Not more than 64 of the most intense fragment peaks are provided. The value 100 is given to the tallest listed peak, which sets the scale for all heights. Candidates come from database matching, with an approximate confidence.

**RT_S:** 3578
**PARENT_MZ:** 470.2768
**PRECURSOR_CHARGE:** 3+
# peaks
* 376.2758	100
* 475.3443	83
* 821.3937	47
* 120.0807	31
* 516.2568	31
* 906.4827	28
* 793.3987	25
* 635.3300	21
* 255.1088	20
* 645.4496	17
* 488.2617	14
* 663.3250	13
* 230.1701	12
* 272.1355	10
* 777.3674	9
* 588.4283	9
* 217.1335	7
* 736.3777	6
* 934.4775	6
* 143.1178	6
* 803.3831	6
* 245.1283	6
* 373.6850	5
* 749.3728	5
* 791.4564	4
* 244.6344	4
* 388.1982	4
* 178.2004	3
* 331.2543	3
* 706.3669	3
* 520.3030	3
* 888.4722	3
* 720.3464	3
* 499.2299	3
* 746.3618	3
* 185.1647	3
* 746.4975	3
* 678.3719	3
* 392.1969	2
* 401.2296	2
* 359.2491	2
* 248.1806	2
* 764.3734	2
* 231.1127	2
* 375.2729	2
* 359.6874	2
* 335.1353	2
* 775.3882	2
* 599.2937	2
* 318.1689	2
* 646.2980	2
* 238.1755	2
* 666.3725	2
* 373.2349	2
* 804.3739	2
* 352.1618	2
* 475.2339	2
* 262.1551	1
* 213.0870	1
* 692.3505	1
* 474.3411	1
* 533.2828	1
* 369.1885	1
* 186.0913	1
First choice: DRPFFTGLVK(+229.16) (0.99)
Monoisotopic mass: 1407.8077 Da
Matched intensity: 86%
Bonds covered: 8 of 9
Neutral mass: 1407.809 Da
Marked peaks: 376.28 (y1+), 475.34 (y2+), 238.18 (y2++), 588.43 (y3+), 645.45 (y4+), 746.50 (y5+), 272.14 (b2+), 369.19 (b3+), 516.26 (b4+), 663.33 (b5+), 764.37 (b6+), 821.39 (b7+), 934.48 (b8+), 359.25 (y1-NH3+), 255.11 (b2-NH3+), 352.16 (b3-NH3+), 499.23 (b4-NH3+), 646.30 (b5-NH3+), 746.36 (b6-H2O+), 373.69 (b6-H2O++), 803.38 (b7-H2O+), 804.37 (b7-NH3+), 488.26 (a4+), 635.33 (a5+), 736.38 (a6+), 793.40 (a7+), 906.48 (a8+), 217.13 (int PF-CO), 245.13 (int PF), 392.20 (int PFF), 401.23 (int RPF), 120.08 (imm(F)), 230.17 (intact tag)

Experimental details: The sample was taken from Mus musculus. Recorded for this sample: run type: fraction series; material: liver; genotype: Hlcs floxed; time: 24 h fasted; tmt mix: eGFP-injected control and iCre-injected Hlcs liver knockout; fraction: 6. The digesting enzyme was trypsin. Fragmentation: HCD; instrument: Orbitrap Fusion Lumos.